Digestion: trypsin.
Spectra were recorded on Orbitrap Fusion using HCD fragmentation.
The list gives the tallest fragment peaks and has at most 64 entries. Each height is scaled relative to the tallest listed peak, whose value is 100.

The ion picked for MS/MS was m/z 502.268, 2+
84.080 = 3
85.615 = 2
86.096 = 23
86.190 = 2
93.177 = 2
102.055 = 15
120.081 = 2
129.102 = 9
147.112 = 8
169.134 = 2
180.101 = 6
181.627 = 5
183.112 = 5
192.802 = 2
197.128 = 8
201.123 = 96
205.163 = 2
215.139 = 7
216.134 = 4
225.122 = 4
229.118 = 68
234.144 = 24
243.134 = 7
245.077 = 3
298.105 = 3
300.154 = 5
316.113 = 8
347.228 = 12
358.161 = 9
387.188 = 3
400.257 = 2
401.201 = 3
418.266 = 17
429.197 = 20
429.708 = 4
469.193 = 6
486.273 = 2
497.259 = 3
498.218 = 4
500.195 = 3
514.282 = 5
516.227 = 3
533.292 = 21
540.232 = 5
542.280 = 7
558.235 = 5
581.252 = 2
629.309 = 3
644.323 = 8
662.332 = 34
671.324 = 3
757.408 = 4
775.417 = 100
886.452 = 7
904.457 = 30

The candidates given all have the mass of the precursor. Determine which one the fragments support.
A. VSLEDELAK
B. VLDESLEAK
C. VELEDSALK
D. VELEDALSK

D; VELEDALSK. The counts of b and y ions that match are 2 for A, 2 for B, 7 for C and 9 for D.

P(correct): 99%
Explained peaks:
mz,ion
84.080,K-NH3 immonium
86.096,L/I immonium
102.055,E immonium
129.102,y1-H2O
147.112,y1
201.123,a2
215.139,int. EL-CO
216.134,y2-H2O
225.122,int. EL-H2O
229.118,b2
234.144,y2
243.134,int. EL
245.077,int. ED
298.105,int. EDA-H2O
300.154,int. DAL
316.113,int. EDA
347.228,y3
358.161,int. LED
387.188,int. DALS
400.257,y4-H2O
418.266,y4
429.197,int. LEDA
533.292,y5
644.323,y6-H2O
662.332,y6
757.408,y7-H2O
775.417,y7
886.452,y8-H2O
904.457,y8